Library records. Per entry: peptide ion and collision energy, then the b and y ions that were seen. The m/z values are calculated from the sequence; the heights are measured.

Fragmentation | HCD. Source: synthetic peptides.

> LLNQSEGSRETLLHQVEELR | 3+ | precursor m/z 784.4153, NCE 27
mz:175.1190 int:12 (y1); mz:227.1754 int:38 (b2); mz:288.2030 int:75 (y2); mz:455.7407 int:62 (y7^2+); mz:512.2827 int:12 (y8^2+);
mz:546.2882 int:12 (y4); mz:608.3018 int:12 (b11^2+); mz:645.3566 int:38 (y5); mz:773.4152 int:100 (y6); mz:789.9153 int:38 (b14^2+);
mz:833.9472 int:25 (y14^2+); mz:853.9446 int:25 (b15^2+); mz:898.4685 int:25 (y15^2+); mz:903.4789 int:12 (b16^2+); mz:910.4741 int:50 (y7);
mz:941.9845 int:75 (y16^2+); mz:1006.0138 int:25 (y17^2+); mz:1032.5215 int:38 (b18^2+); mz:1063.0353 int:100 (y18^2+); mz:1328.6804 int:12 (b12);
mz:1441.7645 int:25 (b13)

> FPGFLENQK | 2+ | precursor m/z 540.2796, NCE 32
mz:147.1128 int:6 (y1); mz:245.1284 int:9 (b2); mz:275.1714 int:5 (y2); mz:302.1499 int:21 (b3); mz:389.2143 int:10 (y3);
mz:449.2183 int:2 (b4); mz:466.7455 int:100 (y8^2+); mz:518.2569 int:15 (y4); mz:562.3024 int:2 (b5); mz:631.3409 int:21 (y5);
mz:778.4094 int:17 (y6); mz:835.4308 int:67 (y7); mz:932.4836 int:20 (y8)

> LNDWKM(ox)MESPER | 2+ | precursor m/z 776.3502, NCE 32
mz:175.1190 int:37 (y1); mz:228.1343 int:32 (b2); mz:304.1616 int:4 (y2); mz:343.1612 int:100 (b3); mz:401.2143 int:36 (y3);
mz:488.2463 int:78 (y4); mz:512.2335 int:23 (y8^2+); mz:529.2405 int:19 (b4); mz:605.2732 int:33 (y9^2+); mz:617.2889 int:35 (y5);
mz:657.3355 int:5 (b5); mz:662.7867 int:17 (y10^2+); mz:719.8081 int:21 (y11^2+); mz:748.3294 int:67 (y6); mz:804.3709 int:10 (b6);
mz:895.3648 int:72 (y7); mz:1023.4598 int:32 (y8); mz:1064.4540 int:2 (b8); mz:1209.5391 int:7 (y9); mz:1324.5660 int:6 (y10)

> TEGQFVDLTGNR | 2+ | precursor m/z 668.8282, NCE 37
mz:175.1190 int:22 (y1); mz:231.0975 int:82 (b2); mz:288.1190 int:14 (b3); mz:289.1619 int:4 (y2); mz:346.1833 int:23 (y3);
mz:416.1776 int:11 (b4); mz:447.2310 int:36 (y4); mz:560.3151 int:100 (y5); mz:563.2460 int:4 (b5); mz:675.3420 int:91 (y6);
mz:774.4105 int:69 (y7); mz:921.4789 int:72 (y8); mz:1049.5375 int:6 (y9); mz:1106.5588 int:47 (y10); mz:1235.6014 int:1 (y11)

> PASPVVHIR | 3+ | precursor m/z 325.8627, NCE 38
mz:169.0972 int:30 (b2); mz:175.1190 int:83 (y1); mz:213.1346 int:25 (y3^2+); mz:256.1292 int:50 (b3); mz:262.6688 int:7 (y4^2+);
mz:288.2030 int:50 (y2); mz:312.2030 int:3 (y5^2+); mz:353.1819 int:10 (b4); mz:360.7294 int:10 (y6^2+); mz:425.2619 int:83 (y3);
mz:452.2504 int:4 (b5); mz:524.3303 int:100 (y4); mz:623.3987 int:55 (y5); mz:720.4515 int:20 (y6)